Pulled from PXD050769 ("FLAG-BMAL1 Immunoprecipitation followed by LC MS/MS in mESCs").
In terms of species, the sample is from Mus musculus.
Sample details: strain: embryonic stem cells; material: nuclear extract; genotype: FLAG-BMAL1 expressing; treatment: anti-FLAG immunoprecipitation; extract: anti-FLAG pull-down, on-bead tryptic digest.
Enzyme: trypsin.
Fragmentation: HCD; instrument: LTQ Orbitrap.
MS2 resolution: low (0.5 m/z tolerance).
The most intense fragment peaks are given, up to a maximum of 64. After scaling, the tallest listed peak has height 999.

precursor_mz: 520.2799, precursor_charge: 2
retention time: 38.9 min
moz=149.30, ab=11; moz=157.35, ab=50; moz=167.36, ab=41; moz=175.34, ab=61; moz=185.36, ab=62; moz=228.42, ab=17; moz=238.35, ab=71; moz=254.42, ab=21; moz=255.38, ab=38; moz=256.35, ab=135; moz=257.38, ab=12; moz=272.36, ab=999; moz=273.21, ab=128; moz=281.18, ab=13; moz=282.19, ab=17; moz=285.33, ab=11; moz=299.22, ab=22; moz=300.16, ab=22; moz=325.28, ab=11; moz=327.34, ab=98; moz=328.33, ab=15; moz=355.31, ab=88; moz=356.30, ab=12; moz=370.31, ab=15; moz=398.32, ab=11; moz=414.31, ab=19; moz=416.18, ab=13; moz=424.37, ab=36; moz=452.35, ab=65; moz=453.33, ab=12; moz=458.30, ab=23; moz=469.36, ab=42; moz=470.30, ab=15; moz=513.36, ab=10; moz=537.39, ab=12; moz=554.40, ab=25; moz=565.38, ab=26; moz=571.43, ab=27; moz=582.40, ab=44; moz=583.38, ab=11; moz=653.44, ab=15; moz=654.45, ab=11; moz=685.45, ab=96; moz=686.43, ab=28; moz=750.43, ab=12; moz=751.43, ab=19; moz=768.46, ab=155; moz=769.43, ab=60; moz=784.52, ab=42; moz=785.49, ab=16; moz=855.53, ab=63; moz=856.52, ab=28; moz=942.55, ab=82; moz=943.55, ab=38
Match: PSAVNLADPR
Confidence: confident, 99%
PTMs: none
Chemical formula: C44H74N14O15
Theoretical neutral mass: 1038.5458 Da
Precursor mass error: -0.5 ppm
Matched intensity: 78%
Bonds covered: 9 of 9
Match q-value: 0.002
Protein match: Serine/arginine repetitive matrix protein 2 (Srrm2, Q8BTI8)
Position in protein: 2231-2240
Cleavage: one end was not made by the enzyme
Assigned peaks: 175.34: y1; 238.35: b3-H2O; 256.35: b3; 272.36: y2; 327.34: a4; 355.31: b4; 356.30: b4 13C; 452.35: b5-NH3; 453.33: b5-NH3 13C; 458.30: y4; 469.36: b5; 470.30: b5 13C; 565.38: b6-NH3; 571.43: y5; 582.40: b6; 583.38: b6 13C; 653.44: b7; 685.45: y6; 686.43: y6 13C; 768.46: b8; 769.43: b8 13C; 784.52: y7; 785.49: y7 13C; 855.53: y8; 856.52: y8 13C; 942.55: y9; 943.55: y9 13C